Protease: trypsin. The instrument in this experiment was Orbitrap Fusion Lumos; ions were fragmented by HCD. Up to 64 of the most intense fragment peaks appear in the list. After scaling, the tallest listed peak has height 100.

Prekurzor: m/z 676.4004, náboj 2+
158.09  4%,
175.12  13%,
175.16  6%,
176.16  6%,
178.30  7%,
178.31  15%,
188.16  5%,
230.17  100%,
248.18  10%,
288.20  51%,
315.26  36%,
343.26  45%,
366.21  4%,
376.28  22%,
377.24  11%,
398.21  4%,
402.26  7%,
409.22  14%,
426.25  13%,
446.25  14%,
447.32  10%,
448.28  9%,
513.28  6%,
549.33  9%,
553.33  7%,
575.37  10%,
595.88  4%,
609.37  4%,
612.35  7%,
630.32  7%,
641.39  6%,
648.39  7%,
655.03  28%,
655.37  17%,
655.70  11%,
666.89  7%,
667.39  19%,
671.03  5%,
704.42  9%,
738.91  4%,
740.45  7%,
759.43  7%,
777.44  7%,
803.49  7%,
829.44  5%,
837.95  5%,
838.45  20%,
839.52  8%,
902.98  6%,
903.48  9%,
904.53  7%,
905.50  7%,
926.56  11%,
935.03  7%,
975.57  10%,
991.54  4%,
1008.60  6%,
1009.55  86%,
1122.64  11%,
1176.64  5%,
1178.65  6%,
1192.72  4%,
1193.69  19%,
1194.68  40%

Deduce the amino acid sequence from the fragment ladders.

Precursor record: m/z 676.4004 | charge 2+ | neutral mass 1350.786 Da.

y series, read from the C-terminus, beginning at water plus a proton (19.018):
y1 376.28: +357.26 = K(+229.16)
y2 447.32: +71.04 = A
y3 575.37: +128.05 = Q
y4 704.42: +129.05 = E
y5 803.49: +99.07 = V
y6 904.53: +101.04 = T
y7 975.57: +71.04 = A
Intact peptide (MH+) less the final y ion: 376.22 = F with the terminal +229.16

b ions in order from the N-terminus, measured from a proton (1.007):
b1 377.24: +376.23 = F with the terminal +229.16
b2 448.28: +71.04 = A
b3 549.33: +101.05 = T
b4 648.39: +99.06 = V
b5 777.44: +129.05 = E
b6 905.50: +128.06 = Q
Last b ion to MH+ minus water: 428.28 = a gap that may be A + K(+229.16) (this step gives no order)

So the match is [TMT6plex]-FATVEQAK[TMT6plex], and its mass works out to 1350.791 Da.

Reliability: 90%
Identified fragments:
  376.28 y1
  447.32 y2
  575.37 y3
  704.42 y4
  803.49 y5
  904.53 y6
  975.57 y7
  377.24 b1
  448.28 b2
  549.33 b3
  648.39 b4
  777.44 b5
  905.50 b6
  759.43 b5-H2O
  230.17 cleaved tag
Apparently also in the isolation window: [TMT6plex]-LPSNVVSPPGR (2+, m/z 676.40): y1 175.12, y4 426.25, y5 513.28, y6 612.35, b4 641.39, b5 740.45, b6 839.52, b7 926.56, y10 1009.55